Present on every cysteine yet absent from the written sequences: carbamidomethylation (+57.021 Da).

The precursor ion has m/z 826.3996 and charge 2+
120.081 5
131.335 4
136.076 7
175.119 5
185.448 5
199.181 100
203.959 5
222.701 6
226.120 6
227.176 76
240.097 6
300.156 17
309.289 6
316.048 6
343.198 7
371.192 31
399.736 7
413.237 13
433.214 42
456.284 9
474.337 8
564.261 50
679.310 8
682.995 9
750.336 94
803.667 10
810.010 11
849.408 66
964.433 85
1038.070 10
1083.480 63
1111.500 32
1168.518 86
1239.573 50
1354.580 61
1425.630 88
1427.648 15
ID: ILADAGFDVWMGNSR
Estimated probability: 0.99
Modified residues: none | Formula: C73H110N20O22S | Precursor mass error: +1.3 ppm | Explained intensity: 81% | Bonds covered: 11 of 14
Identified fragments: 120.081 = imm(F), 175.119 = y1+, 199.181 = a2+, 227.176 = b2+, 300.156 = int LAD, 371.192 = int LADA, 413.237 = b4+, 433.214 = y4+, 564.261 = y5+, 750.336 = y6+, 849.408 = y7+, 964.433 = y8+, 1111.500 = y9+, 1168.518 = y10+, 1239.573 = y11+, 1354.580 = y12+, 1425.630 = y13+

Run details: Organism: Homo sapiens. Ion dissociation was performed by HCD.